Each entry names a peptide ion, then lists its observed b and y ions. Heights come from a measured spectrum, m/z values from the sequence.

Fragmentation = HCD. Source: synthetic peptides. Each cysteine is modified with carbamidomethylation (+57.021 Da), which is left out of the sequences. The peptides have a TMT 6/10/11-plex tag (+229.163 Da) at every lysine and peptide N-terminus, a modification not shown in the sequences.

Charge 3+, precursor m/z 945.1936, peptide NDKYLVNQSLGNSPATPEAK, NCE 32
[337.208,9%] = y4 2+ | [344.213,3%] = b1 | [376.276,15%] = y1 | [387.732,6%] = y5 2+ | [408.753,2%] = b3 2+ |
[447.313,17%] = y2 | [459.240,13%] = b2 | [471.777,10%] = y7 2+ | [490.284,5%] = b4 2+ | [515.293,3%] = y8 2+ |
[546.826,16%] = b5 2+ | [576.355,5%] = y3 | [596.361,19%] = b6 2+ | [653.382,16%] = b7 2+ | [657.367,2%] = y11 2+ |
[673.408,100%] = y4 | [717.411,33%] = b8 2+ | [760.927,44%] = b9 2+ | [774.456,19%] = y5 | [816.498,3%] = b3 |
[817.469,23%] = b10 2+ | [845.493,9%] = y6 | [845.980,21%] = b11 2+ | [903.002,35%] = b12 2+ | [942.546,58%] = y7 |
[946.518,36%] = b13 2+ | [979.561,4%] = b4 | [995.044,1%] = b14 2+ | [1029.578,13%] = y8 | [1030.562,10%] = b15 2+ |
[1081.086,7%] = b16 2+ | [1092.645,6%] = b5 | [1143.621,4%] = y9 | [1188.170,2%] = y18 2+ | [1191.714,8%] = b6 |
[1200.642,14%] = y10 | [1305.757,3%] = b7 | [1313.726,2%] = y11 | [1400.758,3%] = y12 | [1433.815,2%] = b8 |
[1520.847,1%] = b9

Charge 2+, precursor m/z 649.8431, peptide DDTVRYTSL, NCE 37
[132.102,13%] = y1 | [219.134,51%] = y2 | [320.182,7%] = y3 | [345.197,44%] = b1 | [408.724,82%] = b5 2+ |
[460.224,100%] = b2 | [483.245,2%] = y4 | [490.256,11%] = b6 2+ | [540.780,20%] = b7 2+ | [561.272,69%] = b3 |
[584.296,39%] = b8 2+ | [639.346,10%] = y5 | [660.340,43%] = b4 | [738.414,9%] = y6 | [816.441,2%] = b5 |
[839.462,55%] = y7 | [954.489,33%] = y8 | [1080.552,2%] = b7

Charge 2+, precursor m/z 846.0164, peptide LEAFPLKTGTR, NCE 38
[175.119,29%] = y1 | [333.188,9%] = y3 | [343.254,95%] = b1 | [434.236,11%] = y4 | [472.297,100%] = b2 |
[501.319,14%] = y7 2+ | [543.334,74%] = b3 | [574.853,8%] = y8 2+ | [610.372,17%] = y9 2+ | [629.402,13%] = b7 2+ |
[674.893,4%] = y10 2+ | [679.926,7%] = b8 2+ | [690.402,53%] = b4 | [708.437,6%] = b9 2+ | [758.961,9%] = b10 2+ |
[787.455,7%] = b5 | [791.494,10%] = y5 | [900.539,6%] = b6 | [904.578,4%] = y6 | [1001.630,55%] = y7 |
[1148.699,19%] = y8 | [1219.736,33%] = y9 | [1348.779,29%] = y10

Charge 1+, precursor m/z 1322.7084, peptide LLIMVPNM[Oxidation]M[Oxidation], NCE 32
[313.089,2%] = y2 | [343.254,8%] = b1 | [427.132,1%] = y3 | [456.338,22%] = b2 | [524.184,15%] = y4 |
[569.422,42%] = b3 | [623.253,2%] = y5 | [700.463,100%] = b4 | [799.531,84%] = b5 | [1010.627,3%] = b7

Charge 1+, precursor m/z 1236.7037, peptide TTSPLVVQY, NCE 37
[310.140,1%] = y2 | [331.218,23%] = b1 | [432.266,32%] = b2 | [519.298,69%] = b3 | [616.350,7%] = b4 |
[729.434,100%] = b5 | [828.503,52%] = b6 | [927.571,14%] = b7 | [1055.630,3%] = b8

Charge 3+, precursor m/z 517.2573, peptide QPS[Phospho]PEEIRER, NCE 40
[175.119,45%] = y1 | [230.635,3%] = y3 2+ | [287.177,92%] = y4 2+ | [304.162,13%] = y2 | [351.698,34%] = y5 2+ |
[358.229,100%] = b1 | [416.220,2%] = y6 2+ | [455.282,3%] = b2 | [460.263,3%] = y3 | [464.746,69%] = y7 2+ |
[573.347,4%] = y4 | [702.389,5%] = y5 | [831.432,3%] = y6 | [928.485,3%] = y7

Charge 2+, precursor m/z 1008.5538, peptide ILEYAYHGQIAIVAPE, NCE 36
[245.113,17%] = y2 | [316.150,2%] = y3 | [343.254,6%] = b1 | [456.338,3%] = b2 | [585.381,6%] = b3 |
[588.816,31%] = b8 2+ | [652.845,100%] = b9 2+ | [709.388,43%] = b10 2+ | [744.906,54%] = b11 2+ | [748.444,6%] = b4 |
[801.448,7%] = b12 2+ | [819.481,17%] = b5 | [850.982,1%] = b13 2+ | [982.545,23%] = b6 | [1119.604,3%] = b7 |
[1176.625,2%] = b8 | [1304.684,1%] = b9 | [1488.805,1%] = b11

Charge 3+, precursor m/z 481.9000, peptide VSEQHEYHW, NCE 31
[205.097,29%] = y1 | [329.239,12%] = b1 | [342.156,21%] = y2 | [386.164,12%] = y5 2+ | [405.719,38%] = b5 2+ |
[416.271,20%] = b2 | [470.240,100%] = b6 2+ | [505.219,10%] = y3 | [545.313,71%] = b3 | [551.772,39%] = b7 2+ |
[558.231,3%] = y8 2+ | [620.301,22%] = b8 2+ | [634.262,16%] = y4 | [673.372,80%] = b4 | [771.321,15%] = y5 |
[810.431,12%] = b5 | [939.473,26%] = b6 | [1102.537,25%] = b7